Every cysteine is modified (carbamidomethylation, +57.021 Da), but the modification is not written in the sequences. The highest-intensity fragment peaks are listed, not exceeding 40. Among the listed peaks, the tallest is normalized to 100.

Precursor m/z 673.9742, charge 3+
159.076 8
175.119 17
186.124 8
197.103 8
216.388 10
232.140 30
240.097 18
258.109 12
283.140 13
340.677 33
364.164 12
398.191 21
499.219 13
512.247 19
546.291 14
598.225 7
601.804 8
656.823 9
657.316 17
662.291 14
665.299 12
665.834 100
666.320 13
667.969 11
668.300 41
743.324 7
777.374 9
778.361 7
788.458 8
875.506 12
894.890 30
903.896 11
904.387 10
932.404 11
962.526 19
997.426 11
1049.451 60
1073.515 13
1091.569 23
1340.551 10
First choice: GRGHQGGSMEVEDRYEGR
Posterior probability: 0.90
Other candidates: nothing close
Chemical formula: C80H126N30O30S
Calculated mass: 2018.8977 Da
Precursor mass error: +1.5 ppm
Matched intensity: 35%
Bonds covered: 6 of 17
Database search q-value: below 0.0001
Protein: RNA-binding protein 8A (Esi_0189_0043, D7FPG0)
Location: 62-79
Organism: Ectocarpus siliculosus
What each peak is:
159.076 8 n/a
175.119 17 y1+
186.124 8 n/a
197.103 8 b2-NH3+
216.388 10 n/a
232.140 30 y2+
240.097 18 n/a
258.109 12 n/a
283.140 13 n/a
340.677 33 y5++
364.164 12 n/a
398.191 21 y6++
499.219 13 b10++
512.247 19 y8++
546.291 14 n/a
598.225 7 n/a
601.804 8 n/a
656.823 9 n/a
657.316 17 n/a
662.291 14 n/a
665.299 12 n/a
665.834 100 n/a
666.320 13 n/a
667.969 11 p-H2O+++
668.300 41 p-NH3+++
743.324 7 n/a
777.374 9 n/a
778.361 7 n/a
788.458 8 n/a
875.506 12 n/a
894.890 30 b16++
903.896 11 y16++
904.387 10 n/a
932.404 11 n/a
962.526 19 n/a
997.426 11 b10+
1049.451 60 n/a
1073.515 13 n/a
1091.569 23 n/a
1340.551 10 n/a

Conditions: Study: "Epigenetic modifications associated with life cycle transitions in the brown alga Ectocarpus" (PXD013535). Taxonomy: Ectocarpus siliculosus. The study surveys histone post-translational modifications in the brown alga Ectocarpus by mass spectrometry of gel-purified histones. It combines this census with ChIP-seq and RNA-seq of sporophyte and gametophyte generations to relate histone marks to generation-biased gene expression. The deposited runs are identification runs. Sample details: strain: Ec32; material: histones from isolated nuclei; extract: acid-extracted histones, SDS-PAGE gel band, protease digest. The enzyme used for digestion was trypsin. Spectra from Q Exactive HF-X, fragmentation method HCD.